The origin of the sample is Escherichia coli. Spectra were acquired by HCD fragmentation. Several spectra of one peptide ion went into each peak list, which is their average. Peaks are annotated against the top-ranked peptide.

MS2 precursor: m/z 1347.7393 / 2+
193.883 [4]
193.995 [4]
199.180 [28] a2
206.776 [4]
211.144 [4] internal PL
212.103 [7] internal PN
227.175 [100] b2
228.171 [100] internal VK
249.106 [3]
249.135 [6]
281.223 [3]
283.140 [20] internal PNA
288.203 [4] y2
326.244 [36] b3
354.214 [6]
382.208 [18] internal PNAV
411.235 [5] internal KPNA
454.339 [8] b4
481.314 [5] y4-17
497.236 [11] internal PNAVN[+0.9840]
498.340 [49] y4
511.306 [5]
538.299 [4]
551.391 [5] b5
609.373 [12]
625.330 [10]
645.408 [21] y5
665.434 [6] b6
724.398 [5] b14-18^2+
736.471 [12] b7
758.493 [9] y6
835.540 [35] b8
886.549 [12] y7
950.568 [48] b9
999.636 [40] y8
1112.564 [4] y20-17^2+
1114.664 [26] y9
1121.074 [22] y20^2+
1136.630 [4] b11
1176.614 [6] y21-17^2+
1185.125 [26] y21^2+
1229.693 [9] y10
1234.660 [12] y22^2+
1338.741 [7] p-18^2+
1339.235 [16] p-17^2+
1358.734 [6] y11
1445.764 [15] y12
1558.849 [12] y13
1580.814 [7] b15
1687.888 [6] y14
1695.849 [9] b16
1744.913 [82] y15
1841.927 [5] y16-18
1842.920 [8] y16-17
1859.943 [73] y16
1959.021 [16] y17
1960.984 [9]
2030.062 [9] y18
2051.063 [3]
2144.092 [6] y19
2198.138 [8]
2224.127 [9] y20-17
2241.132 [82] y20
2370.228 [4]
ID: LIVKPNAVN[+0.9840]GELSEDDIQLFPLLR 99%
Modifications: deamidation on N9
Calculated mass: 2693.4640 Da
Matched intensity: 92%
Backbone bonds with an ion: 20 of 23
Source protein: Glutaredoxin 2 (grxB, P0AC59)
Protein's organism: Escherichia coli
Residues the ladder does not order: P21-L22, L23-R24